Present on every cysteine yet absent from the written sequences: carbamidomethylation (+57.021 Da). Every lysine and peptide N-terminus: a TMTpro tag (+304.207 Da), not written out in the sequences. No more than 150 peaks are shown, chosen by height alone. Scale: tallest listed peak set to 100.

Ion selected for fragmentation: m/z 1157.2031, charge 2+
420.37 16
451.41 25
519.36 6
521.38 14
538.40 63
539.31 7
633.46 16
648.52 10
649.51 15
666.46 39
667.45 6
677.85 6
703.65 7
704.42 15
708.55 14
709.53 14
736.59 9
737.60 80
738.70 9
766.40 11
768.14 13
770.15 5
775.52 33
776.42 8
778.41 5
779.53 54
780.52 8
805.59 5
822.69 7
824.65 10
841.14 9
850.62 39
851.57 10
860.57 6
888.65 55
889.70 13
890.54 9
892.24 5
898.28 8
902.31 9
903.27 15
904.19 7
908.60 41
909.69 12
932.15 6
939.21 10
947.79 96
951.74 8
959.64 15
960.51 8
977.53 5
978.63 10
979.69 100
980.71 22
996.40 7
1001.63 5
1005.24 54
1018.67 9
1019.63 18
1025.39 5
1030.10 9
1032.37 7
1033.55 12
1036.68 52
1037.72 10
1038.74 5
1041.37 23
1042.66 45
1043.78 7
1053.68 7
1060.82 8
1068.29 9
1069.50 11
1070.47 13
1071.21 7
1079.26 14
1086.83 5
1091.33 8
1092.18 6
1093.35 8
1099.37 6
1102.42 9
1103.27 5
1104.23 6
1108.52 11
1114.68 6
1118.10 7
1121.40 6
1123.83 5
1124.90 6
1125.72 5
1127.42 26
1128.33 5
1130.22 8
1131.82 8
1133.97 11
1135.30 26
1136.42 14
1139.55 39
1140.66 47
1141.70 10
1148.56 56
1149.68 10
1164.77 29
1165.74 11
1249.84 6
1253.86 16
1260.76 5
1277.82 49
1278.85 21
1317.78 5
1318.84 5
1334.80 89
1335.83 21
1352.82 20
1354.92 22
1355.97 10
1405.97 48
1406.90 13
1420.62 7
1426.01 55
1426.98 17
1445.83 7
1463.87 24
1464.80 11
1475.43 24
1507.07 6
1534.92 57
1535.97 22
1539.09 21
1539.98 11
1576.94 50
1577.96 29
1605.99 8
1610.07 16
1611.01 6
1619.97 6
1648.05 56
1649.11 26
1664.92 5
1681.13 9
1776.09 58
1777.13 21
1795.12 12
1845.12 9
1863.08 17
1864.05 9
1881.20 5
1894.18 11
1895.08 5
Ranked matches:
1) KLEGQLQELQSK	99%
PTMs: only the fixed ones
Formula: C84[13C]21H180N20[15N]6O30
Calculated mass: 2312.3885 Da
Matched intensity: 53%
Backbone bonds with an ion: 10 of 11
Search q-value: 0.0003
From protein: Myosin heavy chain 11 (Myh11, A0A8I5ZNN9)
Observed mass: 2312.392 Da
Assigned peaks:
451.41  y1
521.38  y2-NH3
538.40  y2
539.31  y2 iso1
666.46  y3
667.45  y3 iso1
709.53  a1
737.60  b1
738.70  b1 iso1
779.53  y4
780.52  y4 iso1
822.69  a2
850.62  b2
851.57  b2 iso1
888.65  b10++
908.60  y5
909.69  y5 iso1
951.74  a3
979.69  b3
980.71  b3 iso1
1018.67  b4-H2O or y6-H2O
1019.63  b4-NH3 or y6-NH3
1036.68  y6 or b4
1148.56  parent-H2O++
1149.68  y7
1164.77  b5
1165.74  b5 iso1
1249.84  a6
1277.82  y8
1278.85  y8 iso1
1317.78  y9-NH3
1318.84  y9-NH3 iso1
1334.80  y9
1335.83  y9 iso1
1405.97  b7
1406.90  b7 iso1
1445.83  y10-H2O
1463.87  y10
1464.80  y10 iso1
1534.92  b8
1535.97  b8 iso1
1576.94  y11
1577.96  y11 iso1
1648.05  b9
1649.11  b9 iso1
1776.09  b10
1777.13  b10 iso1
1845.12  b11-H2O
1863.08  b11
1864.05  b11 iso1

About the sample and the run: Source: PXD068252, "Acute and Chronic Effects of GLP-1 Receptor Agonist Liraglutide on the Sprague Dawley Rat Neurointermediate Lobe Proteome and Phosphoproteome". The sample is from Rattus norvegicus. The sample: material: neurointermediate lobe of pituitary; strain: Sprague Dawley; fraction: 12. The peptides come from proteins digested with trypsin. The fragmentation method was CID, and the measurements were made on Orbitrap Fusion Lumos. MS2 resolution: low (0.5 m/z tolerance).